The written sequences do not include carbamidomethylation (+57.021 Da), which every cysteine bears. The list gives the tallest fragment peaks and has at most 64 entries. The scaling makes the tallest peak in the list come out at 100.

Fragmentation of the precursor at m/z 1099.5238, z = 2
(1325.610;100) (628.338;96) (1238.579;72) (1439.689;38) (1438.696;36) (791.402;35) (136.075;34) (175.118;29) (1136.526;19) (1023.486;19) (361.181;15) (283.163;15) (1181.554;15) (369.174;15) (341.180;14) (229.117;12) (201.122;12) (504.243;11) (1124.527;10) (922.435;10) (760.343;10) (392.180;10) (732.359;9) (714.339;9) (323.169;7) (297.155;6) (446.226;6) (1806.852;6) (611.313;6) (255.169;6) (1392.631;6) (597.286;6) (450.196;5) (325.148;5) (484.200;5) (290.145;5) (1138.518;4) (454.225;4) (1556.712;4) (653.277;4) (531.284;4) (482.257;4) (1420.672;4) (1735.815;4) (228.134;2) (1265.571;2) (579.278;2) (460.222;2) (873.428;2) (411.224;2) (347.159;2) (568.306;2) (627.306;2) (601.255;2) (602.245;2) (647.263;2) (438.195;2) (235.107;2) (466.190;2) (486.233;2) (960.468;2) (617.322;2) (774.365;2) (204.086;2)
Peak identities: y1 +R at 175.118 | y2 +D at 290.145 | y3 +A at 361.181 | y5 +GI at 531.284 | y6 +P at 628.338 | y7 +Y at 791.402 | y8 +M at 922.435 | y9 +T at 1023.486 | y10 +T at 1124.527 | y11 +G at 1181.554 | y12 +G at 1238.579 | y13 +S at 1325.610 | y14 +L at 1438.696 | y17 +N[Ammonia-loss]TV at 1735.815 | y18 +A at 1806.852 | b2 +DL at 229.117 | b3 +Y at 392.180 | b7 at 760.343 | b8 +L at 873.428 | b9 +S at 960.468 | y6-NH3 at 611.313 | y7-NH3 at 774.365 | y14-H2O at 1420.672 | a2 at 201.122 | int. YA at 235.107 | int. AN[Ammonia-loss]TV at 369.174 | int. N[Ammonia-loss]TVL at 411.224 | int. PGIAD at 454.225 | imm Y at 136.075 | y14 iso1 at 1439.689
Match: DLYAN[Ammonia-loss]TVLSGGTTMYPGIADR (prob. 70%)

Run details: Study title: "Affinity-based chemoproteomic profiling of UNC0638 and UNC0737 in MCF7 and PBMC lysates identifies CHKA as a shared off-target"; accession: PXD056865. Organism(s): Homo sapiens. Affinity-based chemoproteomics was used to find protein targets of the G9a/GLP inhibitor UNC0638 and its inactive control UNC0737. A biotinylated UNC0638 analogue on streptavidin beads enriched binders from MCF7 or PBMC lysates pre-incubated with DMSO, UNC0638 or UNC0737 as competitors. Sample conditions: strain: peripheral blood mononuclear cells; material: whole cell lysate; extract: affinity pull-down on immobilised UNC0965 (biotinylated UNC0638). Peptides were generated by digestion with trypsin. The spectra were recorded on Q Exactive. Note that fragments of known charge are reported as if singly charged.